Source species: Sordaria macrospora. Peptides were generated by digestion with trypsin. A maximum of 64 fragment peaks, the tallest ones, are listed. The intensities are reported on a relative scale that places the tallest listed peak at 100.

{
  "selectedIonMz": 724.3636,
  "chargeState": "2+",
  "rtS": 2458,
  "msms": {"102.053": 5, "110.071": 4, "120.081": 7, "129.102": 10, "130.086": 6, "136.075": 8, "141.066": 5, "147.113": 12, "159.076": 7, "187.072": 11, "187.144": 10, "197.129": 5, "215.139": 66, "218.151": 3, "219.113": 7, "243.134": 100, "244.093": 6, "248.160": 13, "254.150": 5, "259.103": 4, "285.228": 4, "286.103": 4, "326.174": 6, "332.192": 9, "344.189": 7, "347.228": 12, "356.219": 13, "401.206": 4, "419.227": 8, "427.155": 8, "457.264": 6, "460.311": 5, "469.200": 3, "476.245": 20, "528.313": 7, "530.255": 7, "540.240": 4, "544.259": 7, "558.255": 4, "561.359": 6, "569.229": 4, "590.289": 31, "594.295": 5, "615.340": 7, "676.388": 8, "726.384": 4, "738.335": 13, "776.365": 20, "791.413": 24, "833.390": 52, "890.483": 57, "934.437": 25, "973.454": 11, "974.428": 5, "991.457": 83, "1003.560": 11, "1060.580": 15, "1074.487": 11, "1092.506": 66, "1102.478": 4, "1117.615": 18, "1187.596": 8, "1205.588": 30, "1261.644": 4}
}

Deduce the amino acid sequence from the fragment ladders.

The precursor ion at m/z 724.3636 carries charge 2+, so its neutral mass is 1446.713 Da.

Beginning at water plus a proton (19.018), read the y ions from the C-terminus:
y1 147.113: +128.095 = K
y2 218.151: +71.038 = A
y? 332.192: +114.041 = possibly N, or G + G
y? 419.227: +87.035 = S
y? 476.245: +57.018 = G
y? 590.289: +114.044 = N
y? 776.365: +186.076 = W
y? 833.390: +57.025 = G
y? 934.437: +101.047 = T
y? 991.457: +57.020 = G
y? 1092.506: +101.049 = T
y? 1205.588: +113.082 = L/I
Delta (MH+ - last y): 242.13 = a gap (could be E + L/I, or K + N, in either order)

b series, read from the N-terminus, starting from a proton (1.007):
b2 243.134: +242.127 = a gap (could be E + L/I, or K + N, in either order)
b3 356.219: +113.085 = L/I
b4 457.264: +101.045 = T
b6 615.340: +158.076 = a gap (could be A + S, or G + T, in either order)

Combined: {242.127}LTGTGWNGS{114.041}AK. These steps give only the mass of each gap. Each L may be isoleucine.

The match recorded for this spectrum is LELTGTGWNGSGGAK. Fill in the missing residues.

The gap of 242.127 is LE, calculated 242.127.
The gap of 114.041 is GG, calculated 114.043.
Peptide mass: 1446.710 Da (calculated).

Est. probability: 99%
Fragment matches: 129.102 y1-H2O; 130.086 y1-NH3; 141.066 internal TG-H2O; 147.113 y1; 159.076 internal TG; 215.139 a2; 218.151 y2; 243.134 b2; 259.103 internal NGS; 332.192 y4; 356.219 b3; 401.206 internal ELTG; 419.227 y5; 457.264 b4; 476.245 y6; 590.289 y7; 594.295 y13-H2O^2+; 615.340 b6; 776.365 y8; 833.390 y9; 934.437 y10; 973.454 y11-H2O; 974.428 y11-NH3; 991.457 y11; 1074.487 y12-H2O; 1092.506 y12; 1205.588 y13